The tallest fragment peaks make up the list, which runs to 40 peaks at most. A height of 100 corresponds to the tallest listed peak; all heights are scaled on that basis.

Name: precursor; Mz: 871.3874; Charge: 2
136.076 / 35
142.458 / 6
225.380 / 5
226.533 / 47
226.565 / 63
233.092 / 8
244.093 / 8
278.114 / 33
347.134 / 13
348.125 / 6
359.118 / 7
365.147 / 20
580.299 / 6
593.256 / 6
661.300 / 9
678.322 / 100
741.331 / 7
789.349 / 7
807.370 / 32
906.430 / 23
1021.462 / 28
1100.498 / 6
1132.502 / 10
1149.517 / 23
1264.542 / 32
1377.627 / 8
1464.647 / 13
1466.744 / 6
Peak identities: 678.322 y6; 807.370 y7 +E; 906.430 y8 +V; 1021.462 y9 +D; 1149.517 y10 +Q; 1264.542 y11 +D; 1377.627 y12 +L; 1464.647 y13 +S; 278.114 b2 +YN; 365.147 b3 +S; 593.256 b5 +LD; 661.300 y6-NH3; 789.349 y7-H2O; 1132.502 y10-NH3; 347.134 b3-H2O; 244.093 int(DQ); 359.118 int(DQD); 136.076 imm(Y)
Top hit: YNSLDQDVEPGSRFD 99%
PTMs: none
Calculated monoisotopic mass: 1740.7591 Da
Mass error: +0.7 ppm
Cleavages seen: 8 of 14
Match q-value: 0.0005
Source protein: NADP-dependent oxidoreductase domain-containing protein (FOMPIDRAFT_1124669, S8FCD8)
Location: 222-236
Observed mass: 1740.760 Da
Residues whose order the peaks leave open: Y1-N2, P10-D15

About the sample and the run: Source organism: Fomitopsis pinicola. enzyme=trypsin. The spectra were recorded on Orbitrap Exploris 480.